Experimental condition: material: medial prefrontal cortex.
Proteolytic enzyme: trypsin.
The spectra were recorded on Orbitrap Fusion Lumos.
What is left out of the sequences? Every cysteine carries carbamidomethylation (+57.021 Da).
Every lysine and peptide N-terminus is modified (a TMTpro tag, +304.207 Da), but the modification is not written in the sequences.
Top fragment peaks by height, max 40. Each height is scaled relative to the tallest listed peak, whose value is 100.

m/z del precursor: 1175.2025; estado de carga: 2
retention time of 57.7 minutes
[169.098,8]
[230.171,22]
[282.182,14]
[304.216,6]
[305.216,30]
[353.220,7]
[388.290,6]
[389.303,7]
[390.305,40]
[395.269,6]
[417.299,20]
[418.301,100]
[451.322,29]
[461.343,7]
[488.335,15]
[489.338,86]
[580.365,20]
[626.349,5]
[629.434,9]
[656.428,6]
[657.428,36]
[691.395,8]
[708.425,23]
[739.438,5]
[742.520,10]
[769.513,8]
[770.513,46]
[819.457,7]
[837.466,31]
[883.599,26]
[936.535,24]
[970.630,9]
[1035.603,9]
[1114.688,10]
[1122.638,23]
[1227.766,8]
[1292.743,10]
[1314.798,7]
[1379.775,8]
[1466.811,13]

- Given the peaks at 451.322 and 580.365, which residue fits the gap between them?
  A gap of 129.043 fits glutamate (E), residue mass 129.043.

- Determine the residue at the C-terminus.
  Lysine, K.

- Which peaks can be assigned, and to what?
  - 451.32: y1+ +K
- 580.37: y2+ +E
- 708.43: y3+ +Q
- 837.47: y4+ +E
- 936.54: y5+ +V
- 1035.60: y6+ +V
- 1122.64: y7+ +S
- 1292.74: y9+ +GI
- 1379.78: y10+ +S
- 1466.81: y11+ +S
- 418.30: b1+ +I
- 489.34: b2+ +A
- 657.43: b4+ +PA
- 770.51: b5+ +L
- 883.60: b6+ +I
- 970.63: b7+ +S
- 1114.69: b9+ +SG
- 1227.77: b10+ +I
- 1314.80: b11+ +S
- 691.40: y3-NH3+
- 819.46: y4-H2O+
- 390.31: a1+
- 461.34: a2+
- 629.43: a4+
- 742.52: a5+
- 169.10: internal AP
- 282.18: internal PAL
- 353.22: internal APAL
- 395.27: internal PALI
- 305.22: tag ion

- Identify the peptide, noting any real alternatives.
  1. IAPALISSGISVVEQEK 99%

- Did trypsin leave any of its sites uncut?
  Missed sites: 0.

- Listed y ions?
  y1, y2, y3, y4, y5, y6, y7, y9, y10 and y11.